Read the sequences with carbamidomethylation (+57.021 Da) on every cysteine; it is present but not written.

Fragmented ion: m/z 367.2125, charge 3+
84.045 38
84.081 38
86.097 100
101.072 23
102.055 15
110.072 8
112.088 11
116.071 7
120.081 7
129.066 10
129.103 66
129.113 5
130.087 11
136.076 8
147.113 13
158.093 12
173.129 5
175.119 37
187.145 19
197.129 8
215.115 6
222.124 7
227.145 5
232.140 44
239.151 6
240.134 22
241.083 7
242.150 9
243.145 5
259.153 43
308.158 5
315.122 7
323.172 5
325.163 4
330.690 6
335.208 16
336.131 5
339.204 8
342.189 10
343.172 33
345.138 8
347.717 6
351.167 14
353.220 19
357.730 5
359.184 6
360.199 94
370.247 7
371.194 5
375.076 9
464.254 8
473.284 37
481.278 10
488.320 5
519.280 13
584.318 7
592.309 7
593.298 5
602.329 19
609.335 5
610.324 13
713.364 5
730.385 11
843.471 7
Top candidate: QKLQELQGR - secure
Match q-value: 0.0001
From protein: Apolipoprotein A-I (Apoa1, Q00623)
Neutral mass: 1098.616 Da
Order not shown by the fragments: Q1-K2
Matched peaks:
84.045,immonium E-H2O
84.081,immonium K-NH3
86.097,immonium L/I
101.072,a1
102.055,immonium E
112.088,immonium R-NH3
120.081,b2-H2O++
129.113,immonium R
158.093,y1-NH3
175.119,y1
215.115,y2-NH3
232.140,y2
239.151,b2-H2O
240.134,b2-NH3
242.150,int(LQ)
342.189,y3-H2O
343.172,y3-NH3
353.220,b3-NH3
360.199,y3
370.247,b3
371.194,int(LQE)
473.284,y4
481.278,b4-NH3
584.318,y5-H2O
602.329,y5
609.335,b5-H2O
610.324,b5-NH3
713.364,y6-NH3
730.385,y6
843.471,y7

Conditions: Species: Mus musculus. Digest: trypsin. Fragment spectra were generated by HCD and measured on Q Exactive HF.